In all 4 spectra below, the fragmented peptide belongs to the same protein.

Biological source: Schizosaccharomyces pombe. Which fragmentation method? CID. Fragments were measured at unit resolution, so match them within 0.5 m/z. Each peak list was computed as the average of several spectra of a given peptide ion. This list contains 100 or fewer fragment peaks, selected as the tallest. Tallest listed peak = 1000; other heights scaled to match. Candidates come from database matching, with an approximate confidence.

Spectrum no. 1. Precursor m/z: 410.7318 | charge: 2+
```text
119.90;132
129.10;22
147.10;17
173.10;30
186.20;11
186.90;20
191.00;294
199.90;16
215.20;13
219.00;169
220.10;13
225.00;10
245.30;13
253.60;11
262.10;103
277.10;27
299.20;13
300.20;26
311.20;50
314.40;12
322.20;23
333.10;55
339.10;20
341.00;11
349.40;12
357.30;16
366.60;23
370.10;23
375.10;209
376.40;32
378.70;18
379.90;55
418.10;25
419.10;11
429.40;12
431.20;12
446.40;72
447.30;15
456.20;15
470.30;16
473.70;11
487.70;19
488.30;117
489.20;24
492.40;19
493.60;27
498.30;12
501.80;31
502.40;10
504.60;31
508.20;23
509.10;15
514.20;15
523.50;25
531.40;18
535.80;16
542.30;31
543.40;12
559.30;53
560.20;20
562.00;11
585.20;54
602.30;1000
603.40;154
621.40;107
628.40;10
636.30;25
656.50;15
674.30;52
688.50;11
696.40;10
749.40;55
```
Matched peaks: y2 = 262.10, y3 = 375.10, y4 = 488.30, y5 = 602.30, y6 = 749.40, b2 = 219.00, b3 = 333.10, b5 = 559.30, b6 = 674.30, y1-H2O = 129.10, y5-NH3 = 585.20, b5-NH3 = 542.30, a2 = 191.00, imm F = 119.90, y4 iso1 = 489.20, b5-NH3 iso1 = 543.40, b5 iso1 = 560.20, y5 iso1 = 603.40
Peptide: AFNILDK, near certain, 99%

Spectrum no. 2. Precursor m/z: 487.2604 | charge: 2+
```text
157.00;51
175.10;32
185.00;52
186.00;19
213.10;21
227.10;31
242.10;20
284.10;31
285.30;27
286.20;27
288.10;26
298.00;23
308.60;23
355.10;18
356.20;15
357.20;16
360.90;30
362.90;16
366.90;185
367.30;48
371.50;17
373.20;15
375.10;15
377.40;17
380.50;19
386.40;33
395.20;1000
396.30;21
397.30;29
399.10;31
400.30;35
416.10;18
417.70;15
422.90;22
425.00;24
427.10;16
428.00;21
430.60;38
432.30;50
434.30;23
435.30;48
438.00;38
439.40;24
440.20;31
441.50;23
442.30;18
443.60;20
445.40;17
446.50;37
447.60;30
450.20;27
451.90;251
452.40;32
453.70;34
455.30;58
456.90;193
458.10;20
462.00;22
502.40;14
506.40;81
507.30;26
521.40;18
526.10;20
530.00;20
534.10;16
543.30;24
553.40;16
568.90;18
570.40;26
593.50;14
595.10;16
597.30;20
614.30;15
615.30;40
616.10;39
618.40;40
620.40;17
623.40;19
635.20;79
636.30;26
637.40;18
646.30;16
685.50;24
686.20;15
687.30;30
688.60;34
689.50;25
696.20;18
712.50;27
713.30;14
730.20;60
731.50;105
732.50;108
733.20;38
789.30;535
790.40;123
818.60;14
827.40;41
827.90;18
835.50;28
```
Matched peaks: y1 = 175.10, y2 = 288.10, y3 = 435.30, y4 = 506.40, y6 = 732.50, y6^2 = 366.90, y7 = 789.30, y7^2 = 395.20, y8^2 = 451.90, b2 = 185.00, b3 = 242.10, b5-H2O = 450.20, y4 iso1 = 507.30, y7 iso1 = 790.40
Peptide: AIGPEAM[+15.9949]LR, near certain, 99%

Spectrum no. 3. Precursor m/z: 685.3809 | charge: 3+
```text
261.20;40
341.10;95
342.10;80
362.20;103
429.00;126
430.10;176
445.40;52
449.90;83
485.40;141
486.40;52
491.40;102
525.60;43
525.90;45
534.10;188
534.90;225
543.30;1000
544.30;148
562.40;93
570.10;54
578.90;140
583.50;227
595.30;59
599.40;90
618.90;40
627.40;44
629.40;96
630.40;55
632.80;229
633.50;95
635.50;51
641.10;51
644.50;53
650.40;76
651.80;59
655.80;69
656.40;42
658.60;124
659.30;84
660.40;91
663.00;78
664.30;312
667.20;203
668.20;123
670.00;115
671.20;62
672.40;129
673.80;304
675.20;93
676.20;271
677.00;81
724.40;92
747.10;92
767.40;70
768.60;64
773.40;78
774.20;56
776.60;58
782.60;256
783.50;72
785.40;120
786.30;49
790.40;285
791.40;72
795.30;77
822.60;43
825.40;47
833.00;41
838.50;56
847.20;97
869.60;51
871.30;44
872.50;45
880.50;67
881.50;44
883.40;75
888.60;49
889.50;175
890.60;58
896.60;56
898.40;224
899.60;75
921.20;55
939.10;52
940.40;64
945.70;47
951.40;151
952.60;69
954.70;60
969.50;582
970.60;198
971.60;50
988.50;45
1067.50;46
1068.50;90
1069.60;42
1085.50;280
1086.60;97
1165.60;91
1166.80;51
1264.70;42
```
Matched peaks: y2 = 261.20, y3 = 362.20, y4 = 491.40, y5 = 562.40, y6 = 676.20, y7 = 790.40, y8 = 889.50, y9 = 988.50, y10 = 1085.50, y10^2 = 543.30, y11^2 = 578.90, y12^2 = 635.50, b5 = 599.40, b7 = 785.40, b8 = 898.40, b9 = 969.50, b9^2 = 485.40, b11 = 1165.60, b11^2 = 583.50, b12 = 1264.70, b12^2 = 632.80, b14^2 = 747.10, b15^2 = 782.60, b16^2 = 847.20, y6-NH3 = 659.30, b7-H2O = 767.40, b8-H2O = 880.50, b7 iso1 = 786.30, y7 iso1 = 791.40, y8 iso1 = 890.60, b8 iso1 = 899.60, b9 iso1 = 970.60, y10 iso1 = 1086.60
Peptide: FPQILSVLAPVVNNAETNK, near certain, 99%

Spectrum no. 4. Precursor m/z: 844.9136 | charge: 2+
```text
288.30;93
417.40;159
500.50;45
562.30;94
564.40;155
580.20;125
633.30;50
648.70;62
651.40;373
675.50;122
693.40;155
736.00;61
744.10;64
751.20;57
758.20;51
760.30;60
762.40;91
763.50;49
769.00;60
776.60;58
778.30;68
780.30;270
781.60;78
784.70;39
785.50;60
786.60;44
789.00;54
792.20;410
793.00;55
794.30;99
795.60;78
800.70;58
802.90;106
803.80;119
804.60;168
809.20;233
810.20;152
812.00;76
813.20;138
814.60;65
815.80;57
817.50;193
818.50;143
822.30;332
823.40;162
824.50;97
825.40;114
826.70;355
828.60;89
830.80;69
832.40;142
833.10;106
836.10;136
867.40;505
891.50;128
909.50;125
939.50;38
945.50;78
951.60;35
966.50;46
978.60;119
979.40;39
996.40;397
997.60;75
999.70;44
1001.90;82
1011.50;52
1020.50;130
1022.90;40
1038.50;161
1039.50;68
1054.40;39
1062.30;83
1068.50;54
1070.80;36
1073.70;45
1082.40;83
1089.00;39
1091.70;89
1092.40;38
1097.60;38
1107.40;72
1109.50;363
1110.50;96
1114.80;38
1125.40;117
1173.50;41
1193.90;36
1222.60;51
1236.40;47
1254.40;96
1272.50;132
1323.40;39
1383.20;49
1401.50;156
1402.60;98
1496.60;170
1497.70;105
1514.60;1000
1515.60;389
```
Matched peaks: y2 = 288.30, y3 = 417.40, y4 = 564.40, y5 = 651.40, y6 = 780.30, y7 = 867.40, y8 = 996.40, y9 = 1109.50, y10 = 1222.60, y12^2 = 736.00, b5 = 580.20, b6 = 693.40, b7 = 822.30, b8 = 909.50, b9 = 1038.50, b10 = 1125.40, b11 = 1272.50, b12 = 1401.50, b13 = 1514.60, y5-H2O = 633.30, y6-H2O = 762.40, y9-NH3 = 1092.40, b5-H2O = 562.30, b6-H2O = 675.50, b8-H2O = 891.50, b9-H2O = 1020.50, b10-H2O = 1107.40, b13-H2O = 1496.60, a10 = 1097.60, precursor-H2O^2 = 836.10, y6-H2O iso1 = 763.50, b7 iso1 = 823.40, y8 iso1 = 997.60, b9 iso1 = 1039.50, y9 iso1 = 1110.50, b12 iso1 = 1402.60, b13-H2O iso1 = 1497.70, b13 iso1 = 1515.60
Peptide: AFFTLLESESM[+15.9949]EIR, near certain, 99%

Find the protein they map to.
Putative ribosomal RNA-processing protein 12 (rrp12, Q9C0X8).

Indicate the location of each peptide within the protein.
FPQILSVLAPVVNNAETNK (92-110), AFNILDK (307-313), AFFTLLESESMEIR (326-339), AIGPEAMLR (437-445).

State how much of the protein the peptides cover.
49 out of 1163 residues (4%).